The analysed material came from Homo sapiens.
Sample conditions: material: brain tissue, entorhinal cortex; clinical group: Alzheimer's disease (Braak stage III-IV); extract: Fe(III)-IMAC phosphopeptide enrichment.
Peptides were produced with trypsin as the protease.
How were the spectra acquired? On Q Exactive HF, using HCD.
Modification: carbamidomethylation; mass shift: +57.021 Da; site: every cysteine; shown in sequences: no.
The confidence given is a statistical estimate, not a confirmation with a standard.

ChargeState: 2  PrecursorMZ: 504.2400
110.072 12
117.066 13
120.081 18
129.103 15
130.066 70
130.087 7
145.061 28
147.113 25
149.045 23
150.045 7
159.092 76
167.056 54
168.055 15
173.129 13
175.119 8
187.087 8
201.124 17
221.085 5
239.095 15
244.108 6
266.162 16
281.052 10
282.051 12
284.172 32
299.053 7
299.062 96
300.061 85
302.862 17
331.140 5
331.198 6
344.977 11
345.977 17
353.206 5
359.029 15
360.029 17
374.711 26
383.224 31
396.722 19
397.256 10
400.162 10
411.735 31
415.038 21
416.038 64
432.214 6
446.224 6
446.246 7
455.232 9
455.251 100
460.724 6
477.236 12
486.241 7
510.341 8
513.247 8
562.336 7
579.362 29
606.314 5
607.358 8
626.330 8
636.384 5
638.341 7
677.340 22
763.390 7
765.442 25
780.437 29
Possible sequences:
1. SGWS(ph)LLHK, probability 99%
Elemental formula: C43H67N12O14P; Error: +1.7 ppm; Matched intensity: 40%; Taxon: Homo sapiens; Precursor neutral mass: 1006.465 Da; Stretches of unproven order: none
Fragment assignments: 455.25 is precursor-H3PO4++, 159.09 is immonium W, 284.17 is y2, 383.22 is y6-H3PO4++, 411.74 is y7-H3PO4++, 579.36 is y5-H3PO4, 145.06 is b2, 147.11 is y1, 765.44 is y6-H3PO4, 677.34 is y5, 266.16 is y2-H2O, 129.10 is y1-H2O, 117.07 is a2, 110.07 is immonium H, 400.16 is b4-H3PO4, 397.26 is y3, 513.25 is b5-H3PO4, 626.33 is b6-H3PO4, 510.34 is y4, 130.09 is y1-NH3, 763.39 is b7-H3PO4, 432.21 is y6++, 460.72 is y7++, 331.14 is b3